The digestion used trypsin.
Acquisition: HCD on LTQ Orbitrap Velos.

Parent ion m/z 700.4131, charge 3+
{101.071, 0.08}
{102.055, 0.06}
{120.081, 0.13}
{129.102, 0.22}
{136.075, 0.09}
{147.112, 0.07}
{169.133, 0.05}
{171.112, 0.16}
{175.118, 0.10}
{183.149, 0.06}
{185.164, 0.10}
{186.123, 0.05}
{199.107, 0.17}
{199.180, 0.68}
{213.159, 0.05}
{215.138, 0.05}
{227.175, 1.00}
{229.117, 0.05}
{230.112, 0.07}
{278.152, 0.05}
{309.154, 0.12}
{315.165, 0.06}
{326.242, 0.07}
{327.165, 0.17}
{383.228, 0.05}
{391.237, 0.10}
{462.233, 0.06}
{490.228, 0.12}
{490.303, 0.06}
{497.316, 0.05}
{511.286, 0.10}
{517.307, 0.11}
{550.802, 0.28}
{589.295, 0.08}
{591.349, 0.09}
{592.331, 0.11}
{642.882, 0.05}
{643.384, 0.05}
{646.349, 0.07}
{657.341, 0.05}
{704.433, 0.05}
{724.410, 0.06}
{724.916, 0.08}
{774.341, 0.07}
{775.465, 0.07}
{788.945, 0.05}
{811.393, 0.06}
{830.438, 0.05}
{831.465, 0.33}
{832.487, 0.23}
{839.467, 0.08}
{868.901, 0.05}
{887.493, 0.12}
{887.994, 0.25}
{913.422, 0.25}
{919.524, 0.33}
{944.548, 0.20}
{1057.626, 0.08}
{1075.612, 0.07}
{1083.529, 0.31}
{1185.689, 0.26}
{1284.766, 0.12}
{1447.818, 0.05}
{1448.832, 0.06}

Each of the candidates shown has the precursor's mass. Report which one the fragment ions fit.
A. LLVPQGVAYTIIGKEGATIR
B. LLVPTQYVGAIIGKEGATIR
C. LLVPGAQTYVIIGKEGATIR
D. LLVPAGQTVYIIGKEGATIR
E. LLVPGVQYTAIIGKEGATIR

B fits best. Matched b and y ion counts: 9 for A, 14 for B, 9 for C, 9 for D and 9 for E.

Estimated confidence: 0.99
Ion assignments: 175.118: y1, 517.307: y5, 646.349: y6, 831.465: y8, 944.548: y9, 1057.626: y10, 1185.689: y12, 1284.766: y13, 642.882: y13^2+, 1447.818: y14, 724.410: y14^2+, 887.493: y17^2+, 227.175: b2, 326.242: b3, 186.123: y3-18^2+, 315.165: y6-17^2+, 199.180: a2, 171.112: IG internal, 185.164: LV-28 internal, 199.107: PT internal, 213.159: LV internal, 215.138: TI internal, 230.112: TQ internal, 309.154: PTQ-18 internal, 327.165: PTQ internal, 490.228: PTQY internal, 589.295: PTQYV internal, 101.071: imm Q, 102.055: imm E, 136.075: imm Y, 643.384: y13^2+ iso1, 724.916: y14^2+ iso1, 887.994: y17^2+ iso1, 1448.832: y14 iso1